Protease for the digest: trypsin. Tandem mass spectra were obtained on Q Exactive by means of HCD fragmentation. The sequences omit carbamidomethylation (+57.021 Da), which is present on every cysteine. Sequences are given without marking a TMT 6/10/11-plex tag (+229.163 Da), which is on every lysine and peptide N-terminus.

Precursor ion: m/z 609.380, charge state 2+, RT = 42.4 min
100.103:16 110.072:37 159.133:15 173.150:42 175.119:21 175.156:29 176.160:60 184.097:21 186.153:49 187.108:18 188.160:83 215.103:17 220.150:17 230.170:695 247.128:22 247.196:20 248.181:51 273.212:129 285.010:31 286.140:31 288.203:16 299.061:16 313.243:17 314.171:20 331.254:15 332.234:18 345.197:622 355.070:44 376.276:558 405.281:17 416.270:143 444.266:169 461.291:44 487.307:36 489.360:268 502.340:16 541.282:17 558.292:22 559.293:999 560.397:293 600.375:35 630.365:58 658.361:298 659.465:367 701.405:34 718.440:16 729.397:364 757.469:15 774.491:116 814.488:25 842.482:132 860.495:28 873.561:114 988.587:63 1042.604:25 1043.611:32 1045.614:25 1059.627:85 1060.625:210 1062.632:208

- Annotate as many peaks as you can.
  376.276 -> y1 +K, 489.360 -> y2 +L, 560.397 -> y3 +A, 659.465 -> y4 +V, 774.491 -> y5 +D, 873.561 -> y6 +V, 345.197 -> b1 +D, 444.266 -> b2 +V, 559.293 -> b3 +D, 658.361 -> b4 +V, 729.397 -> b5 +A, 842.482 -> b6 +L, 757.469 -> y5-NH3, 541.282 -> b3-H2O, 416.270 -> a2, 630.365 -> a4, 701.405 -> a5, 814.488 -> a6, 600.375 -> parent-H2O^2, 187.108 -> int VD-CO, 215.103 -> int VD, 286.140 -> int DVA, 314.171 -> int VDV, 230.170 -> tag ion

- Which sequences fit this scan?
  DVDVALK (firm)

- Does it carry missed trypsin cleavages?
  Zero missed sites.

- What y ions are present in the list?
  y1, y2, y3, y4, y5 and y6.